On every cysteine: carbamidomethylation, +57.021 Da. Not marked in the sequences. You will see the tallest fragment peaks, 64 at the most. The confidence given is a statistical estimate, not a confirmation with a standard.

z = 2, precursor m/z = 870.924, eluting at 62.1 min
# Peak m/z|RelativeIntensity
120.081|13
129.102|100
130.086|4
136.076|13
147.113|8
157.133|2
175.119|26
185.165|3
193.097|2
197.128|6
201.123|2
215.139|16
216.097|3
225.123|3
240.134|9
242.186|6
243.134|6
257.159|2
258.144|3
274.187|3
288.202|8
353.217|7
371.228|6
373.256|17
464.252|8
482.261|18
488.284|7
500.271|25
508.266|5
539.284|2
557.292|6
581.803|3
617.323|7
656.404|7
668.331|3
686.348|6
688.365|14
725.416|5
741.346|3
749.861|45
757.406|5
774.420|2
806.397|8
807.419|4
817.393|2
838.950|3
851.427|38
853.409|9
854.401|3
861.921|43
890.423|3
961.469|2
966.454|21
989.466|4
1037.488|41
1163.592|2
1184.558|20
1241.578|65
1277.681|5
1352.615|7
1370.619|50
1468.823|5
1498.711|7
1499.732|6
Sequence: ELKEGFADYAEDVVR (prob. 0.99)
Modifications: none; Calculated mass: 1739.8366 Da; Matched intensity: 72%; Cleavages seen: 14 of 14; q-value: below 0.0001; Protein's organism: Nasonia vitripennis; Residues whose order the peaks leave open: none
Assigned peaks: imm F at 120.081, imm Y at 136.076, y1 at 175.119, a2 at 215.139, b2-H2O at 225.123, KE-H2O internal at 240.134, LK internal at 242.186, b2 at 243.134, y2-NH3 at 257.159, KE internal at 258.144, y2 at 274.187, b3-H2O at 353.217, b3 at 371.228, y3 at 373.256, b4-H2O at 482.261, y4 at 488.284, b4 at 500.271, b5-H2O at 539.284, b5 at 557.292, y5 at 617.323, b6-H2O at 686.348, y6 at 688.365, y13-NH3(2+) at 741.346, y13(2+) at 749.861, y14(2+) at 806.397, y7 at 851.427, precursor-H2O(2+) at 861.921, b8 at 890.423, y8 at 966.454, y9 at 1037.488, y10 at 1184.558, y11 at 1241.578, y12-H2O at 1352.615, y12 at 1370.619, y13 at 1498.711

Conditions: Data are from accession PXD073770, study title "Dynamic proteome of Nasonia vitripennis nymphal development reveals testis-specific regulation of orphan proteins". Sample organism: Nasonia vitripennis. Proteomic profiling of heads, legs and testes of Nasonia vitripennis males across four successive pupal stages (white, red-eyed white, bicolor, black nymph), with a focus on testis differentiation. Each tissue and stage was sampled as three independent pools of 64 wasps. enzyme=trypsin. MS used: Q Exactive HF.